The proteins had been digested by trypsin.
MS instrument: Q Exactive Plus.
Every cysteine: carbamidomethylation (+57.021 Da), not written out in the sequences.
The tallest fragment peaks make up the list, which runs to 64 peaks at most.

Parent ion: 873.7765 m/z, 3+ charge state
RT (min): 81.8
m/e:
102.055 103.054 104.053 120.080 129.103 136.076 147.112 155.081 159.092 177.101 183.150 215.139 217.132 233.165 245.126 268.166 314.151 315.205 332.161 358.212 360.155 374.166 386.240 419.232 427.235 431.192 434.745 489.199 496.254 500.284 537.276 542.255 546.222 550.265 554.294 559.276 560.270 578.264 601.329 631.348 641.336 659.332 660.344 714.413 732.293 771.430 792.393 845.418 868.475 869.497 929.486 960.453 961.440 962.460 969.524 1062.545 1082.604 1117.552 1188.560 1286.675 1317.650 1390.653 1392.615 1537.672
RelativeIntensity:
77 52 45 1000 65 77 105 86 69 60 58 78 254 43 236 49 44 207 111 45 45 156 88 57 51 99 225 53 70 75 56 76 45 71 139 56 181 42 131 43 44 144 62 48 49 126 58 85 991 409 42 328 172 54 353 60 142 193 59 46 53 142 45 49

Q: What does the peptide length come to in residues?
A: Its length is 24 residues.

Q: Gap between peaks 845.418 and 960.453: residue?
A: The gap comes to 115.035. The residue that fits is aspartate (D), residue mass 115.027.

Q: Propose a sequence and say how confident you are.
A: PFSLDVWDPFEGFLTPGLTNAPAK - 0.99

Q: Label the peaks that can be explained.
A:
102.055	immonium E
120.080	immonium F
129.103	y1-H2O
147.112	y1
155.081	internal PG
159.092	immonium W
215.139	internal LT
217.132	a2
245.126	b2
268.166	internal PGL
314.151	b3-H2O
315.205	y3
332.161	b3
360.155	internal DPF
386.240	y4
427.235	b4-H2O
431.192	internal PFEG
434.745	y9²⁺
489.199	internal DPFE
500.284	y5
542.255	b5-H2O
554.294	internal PGLTNA
560.270	b5
578.264	internal PFEGF
601.329	y6
631.348	a6
641.336	b6-H2O
659.332	b6
714.413	y7
771.430	y8
845.418	b7
868.475	y9
960.453	b8
969.524	y10
1082.604	y11
1390.653	b12
1537.672	b13

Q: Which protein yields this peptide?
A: 17.4 kDa class I heat shock protein (HSP17.4A, P19036), residues 18 to 41 (other genes whose proteins hold it: 1).